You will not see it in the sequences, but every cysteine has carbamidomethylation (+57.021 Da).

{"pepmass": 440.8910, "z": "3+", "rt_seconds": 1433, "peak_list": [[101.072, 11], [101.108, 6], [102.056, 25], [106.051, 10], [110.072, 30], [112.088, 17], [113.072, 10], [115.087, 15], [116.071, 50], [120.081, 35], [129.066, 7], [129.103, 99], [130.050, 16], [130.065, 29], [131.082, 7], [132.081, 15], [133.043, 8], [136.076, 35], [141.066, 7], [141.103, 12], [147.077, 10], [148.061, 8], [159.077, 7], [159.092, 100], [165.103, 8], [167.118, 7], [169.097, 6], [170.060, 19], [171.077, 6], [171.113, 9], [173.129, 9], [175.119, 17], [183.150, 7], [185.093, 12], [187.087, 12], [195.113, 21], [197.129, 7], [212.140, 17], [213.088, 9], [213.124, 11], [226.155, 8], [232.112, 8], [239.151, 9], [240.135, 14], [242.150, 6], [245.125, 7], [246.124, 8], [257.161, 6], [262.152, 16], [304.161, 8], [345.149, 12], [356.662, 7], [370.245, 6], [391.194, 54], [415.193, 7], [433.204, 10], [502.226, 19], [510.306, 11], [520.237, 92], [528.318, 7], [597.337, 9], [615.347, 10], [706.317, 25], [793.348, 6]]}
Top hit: KQLGTSWEERS
Match confidence: firm
Modifications: none; Formula: C56H89N17O20; Mass error: +3.2 ppm; Intensity explained: 43%; Observed mass: 1319.651 Da; Stretches of unproven order: K1-Q2, G4-T5
Marked peaks: y1 = 106.051 | y2 = 262.152 | y3 = 391.194 | y4 = 520.237 | y5 = 706.317 | y6 = 793.348 | b2 = 257.161 | b3 = 370.245 | b5 = 528.318 | b6 = 615.347 | y2-NH3 = 245.125 | y4-H2O = 502.226 | y5-NH3++ = 345.149 | b2-H2O = 239.151 | b2-NH3 = 240.135 | b5-H2O = 510.306 | b6-H2O = 597.337 | a1 = 101.108 | internal EER = 415.193 | imm(Q) = 101.072 | imm(E) = 102.056 | imm(R-NH3) = 112.088 | imm(W) = 159.092

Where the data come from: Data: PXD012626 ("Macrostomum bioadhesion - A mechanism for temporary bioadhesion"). Biological source: Macrostomum lignano. The sample: strain: DV1; material: tail tissue; extract: deglycosylated. The proteins had been digested by Lys-N. Fragmentation: HCD; instrument: Q Exactive.